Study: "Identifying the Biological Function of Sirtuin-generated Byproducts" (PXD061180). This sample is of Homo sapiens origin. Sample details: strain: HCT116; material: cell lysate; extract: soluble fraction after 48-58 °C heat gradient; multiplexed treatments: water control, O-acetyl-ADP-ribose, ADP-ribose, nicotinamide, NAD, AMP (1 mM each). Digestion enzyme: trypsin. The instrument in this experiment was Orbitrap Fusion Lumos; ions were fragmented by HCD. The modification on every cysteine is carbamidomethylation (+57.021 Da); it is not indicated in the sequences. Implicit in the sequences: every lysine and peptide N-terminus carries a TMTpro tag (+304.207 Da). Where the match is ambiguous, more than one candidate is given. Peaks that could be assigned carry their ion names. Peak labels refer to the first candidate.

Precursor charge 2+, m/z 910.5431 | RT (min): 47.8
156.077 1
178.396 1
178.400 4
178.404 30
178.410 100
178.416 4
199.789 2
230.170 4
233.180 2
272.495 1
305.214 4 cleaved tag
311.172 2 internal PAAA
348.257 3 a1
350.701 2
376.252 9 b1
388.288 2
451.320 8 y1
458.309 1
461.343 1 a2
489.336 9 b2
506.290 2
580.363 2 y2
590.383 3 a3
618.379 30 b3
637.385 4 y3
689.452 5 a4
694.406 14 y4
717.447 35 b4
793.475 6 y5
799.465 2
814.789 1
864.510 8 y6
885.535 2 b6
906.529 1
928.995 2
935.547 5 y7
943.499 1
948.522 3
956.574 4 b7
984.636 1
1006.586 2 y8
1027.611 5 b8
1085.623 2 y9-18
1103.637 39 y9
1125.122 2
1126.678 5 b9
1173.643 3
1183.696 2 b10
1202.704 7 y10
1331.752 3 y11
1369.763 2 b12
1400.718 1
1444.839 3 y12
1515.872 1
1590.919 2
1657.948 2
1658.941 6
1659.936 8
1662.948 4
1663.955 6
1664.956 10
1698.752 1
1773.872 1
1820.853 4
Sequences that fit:
1. ALEVPAAAVGGEK, 0.99
Molecular formula: C69[13C]14H140N16[15N]4O24; Calculated mass: 1819.0700 Da; Precursor error: +0.9 ppm; Cleavages seen: 12 of 12; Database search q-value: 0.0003; Source protein: Lethal(2) giant larvae protein homolog 1 (LLGL1, Q15334); Position in protein: 756-768; Observed mass: 1819.072 Da; Peptide ends: one end was not made by the enzyme